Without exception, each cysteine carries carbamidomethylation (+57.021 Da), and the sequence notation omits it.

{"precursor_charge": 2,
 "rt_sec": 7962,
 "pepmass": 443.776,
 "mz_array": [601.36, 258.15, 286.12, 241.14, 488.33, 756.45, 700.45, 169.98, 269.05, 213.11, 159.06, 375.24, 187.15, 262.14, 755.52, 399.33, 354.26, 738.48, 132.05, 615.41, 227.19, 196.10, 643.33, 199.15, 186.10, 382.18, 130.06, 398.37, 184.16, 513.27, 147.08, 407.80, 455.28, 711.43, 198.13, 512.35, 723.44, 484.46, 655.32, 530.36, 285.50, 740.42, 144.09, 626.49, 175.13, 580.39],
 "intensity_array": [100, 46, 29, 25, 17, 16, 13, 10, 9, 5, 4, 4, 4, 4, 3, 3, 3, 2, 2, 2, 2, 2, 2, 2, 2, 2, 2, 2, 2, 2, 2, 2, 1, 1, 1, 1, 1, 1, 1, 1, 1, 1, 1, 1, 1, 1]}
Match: WVILIDK
Probability correct: 99%
Other contenders: none found
Share of listed intensity explained: 63%; Bond coverage: 5 of 6; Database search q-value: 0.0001; Precursor neutral mass: 885.537 Da; Order taken from the database: D6-K7
Explained peaks: a2 at 258.15, y2 at 262.14, b2 at 286.12, y3 at 375.24, b3 at 399.33, y4 at 488.33, y5 at 601.36, y6 at 700.45

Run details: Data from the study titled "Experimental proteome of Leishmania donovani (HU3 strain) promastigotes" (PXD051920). Sampled organism(s): Leishmania donovani. Recorded for this sample: strain: HU3; material: promastigote cells; time: mid-logarithmic growth phase; medium: RPMI with 10% fetal bovine serum and hemin. Cleavage enzyme: trypsin. Instrument | LTQ Orbitrap Velos. MS2 resolution: low (0.5 m/z tolerance).